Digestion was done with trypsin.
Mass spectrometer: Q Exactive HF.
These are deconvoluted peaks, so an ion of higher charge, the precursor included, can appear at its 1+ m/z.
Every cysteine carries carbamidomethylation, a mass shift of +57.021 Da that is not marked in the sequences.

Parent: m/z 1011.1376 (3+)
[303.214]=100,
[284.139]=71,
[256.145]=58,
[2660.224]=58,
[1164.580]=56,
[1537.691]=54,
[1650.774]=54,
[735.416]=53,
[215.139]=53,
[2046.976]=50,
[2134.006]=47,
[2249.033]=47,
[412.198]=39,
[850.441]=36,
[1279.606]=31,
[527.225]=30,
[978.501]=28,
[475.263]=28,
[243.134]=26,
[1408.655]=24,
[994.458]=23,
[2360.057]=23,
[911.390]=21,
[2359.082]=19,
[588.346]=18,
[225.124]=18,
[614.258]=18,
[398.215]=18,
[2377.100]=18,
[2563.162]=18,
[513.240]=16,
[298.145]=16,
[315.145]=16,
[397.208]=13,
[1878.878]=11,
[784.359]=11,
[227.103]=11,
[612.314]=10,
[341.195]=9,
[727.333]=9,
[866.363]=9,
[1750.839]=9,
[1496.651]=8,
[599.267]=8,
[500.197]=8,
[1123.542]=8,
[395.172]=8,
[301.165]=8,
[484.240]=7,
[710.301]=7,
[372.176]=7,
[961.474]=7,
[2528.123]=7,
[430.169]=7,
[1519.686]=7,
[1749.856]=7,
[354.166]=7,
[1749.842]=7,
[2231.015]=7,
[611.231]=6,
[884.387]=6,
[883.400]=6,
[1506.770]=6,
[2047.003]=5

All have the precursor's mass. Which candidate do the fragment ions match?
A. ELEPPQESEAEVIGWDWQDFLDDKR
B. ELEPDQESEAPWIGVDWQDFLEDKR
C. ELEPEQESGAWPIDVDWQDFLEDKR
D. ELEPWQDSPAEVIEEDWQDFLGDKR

D = ELEPWQDSPAEVIEEDWQDFLGDKR. Matches among the b and y ions: 7 for A, 5 for B, 5 for C and 21 for D.

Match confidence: high, 99%
Fragment ions:
ion	m/z
a2	215.139
b2-H2O	225.124
int(EP)	227.103
b2	243.134
int(PW-CO)	256.145
int(PW)	284.139
y2	303.214
int(WQ)	315.145
b3-H2O	354.166
b3	372.176
int(PAEV)	397.208
int(PWQ)	412.198
int(WQD)	430.169
y4	475.263
int(PWQD)	527.225
y5	588.346
int(PWQDS)	614.258
y6	735.416
y7	850.441
y8-NH3	961.474
y8	978.501
y9	1164.580
y10	1279.606
y11	1408.655
y12-H2O	1519.686
y12	1537.691
y13	1650.774
y14	1749.842
y14 iso1	1750.839
y15	1878.878
y17	2046.976
y18	2134.006
y19-H2O	2231.015
y19	2249.033
y20-H2O	2359.082
y20-NH3	2360.057
y20	2377.100
y21	2563.162
y22	2660.224